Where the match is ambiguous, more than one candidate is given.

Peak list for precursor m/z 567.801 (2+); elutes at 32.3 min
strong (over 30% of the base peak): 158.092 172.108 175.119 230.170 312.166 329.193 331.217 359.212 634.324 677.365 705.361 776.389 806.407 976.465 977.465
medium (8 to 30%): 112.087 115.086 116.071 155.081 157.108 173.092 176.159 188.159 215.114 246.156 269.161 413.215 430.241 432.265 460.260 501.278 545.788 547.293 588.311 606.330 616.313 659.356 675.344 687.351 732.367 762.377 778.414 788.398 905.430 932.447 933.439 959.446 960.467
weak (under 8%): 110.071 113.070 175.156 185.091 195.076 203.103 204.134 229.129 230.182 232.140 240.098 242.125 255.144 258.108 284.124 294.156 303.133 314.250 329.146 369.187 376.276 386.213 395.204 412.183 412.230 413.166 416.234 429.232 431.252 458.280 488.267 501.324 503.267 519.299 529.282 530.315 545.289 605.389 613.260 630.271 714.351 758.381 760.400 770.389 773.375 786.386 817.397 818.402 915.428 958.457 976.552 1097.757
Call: (tmt)-ETSSATPGR
Posterior probability: 99%
Other possibilities: none close
Mods: a TMT 6/10/11-plex tag on the N-terminus | Theoretical neutral mass: 1133.5880 Da | Explained intensity: 61% | Source protein: AF4/FMR2 family member 4 (AFF4, Q9UHB7) | Protein's organism: Homo sapiens | Stretches of unproven order: none
Peak assignments:
- imm(R-NH3), 112.087
- internal PG, 155.081
- y1-H2O, 157.108
- y1-NH3, 158.092
- internal AT, 173.092
- y1, 175.119
- y2-NH3, 215.114
- intact tag, 230.170
- y2, 232.140
- y3-NH3, 312.166
- y3, 329.193
- a1, 331.217
- b1, 359.212
- y4-H2O, 412.230
- y4-NH3, 413.215
- y4, 430.241
- a2, 432.265
- b2, 460.260
- y5, 501.278
- a3, 519.299
- b3-H2O, 529.282
- b3, 547.293
- y6, 588.311
- a4, 606.330
- b4-H2O, 616.313
- b4, 634.324
- y7, 675.344
- a5, 677.365
- b5-H2O, 687.351
- b5, 705.361
- y8-H2O, 758.381
- y8, 776.389
- a6, 778.414
- b6-H2O, 788.398
- b6, 806.407

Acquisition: The sample was obtained from Homo sapiens. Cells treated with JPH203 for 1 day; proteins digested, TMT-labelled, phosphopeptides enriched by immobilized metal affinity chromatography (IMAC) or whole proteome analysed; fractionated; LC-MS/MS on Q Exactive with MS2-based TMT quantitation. Sample conditions: strain: KKU-100; material: biliary tract cancer cells; extract: whole proteome. The peptides result from digestion with trypsin. Mass spectrometer used: Q Exactive.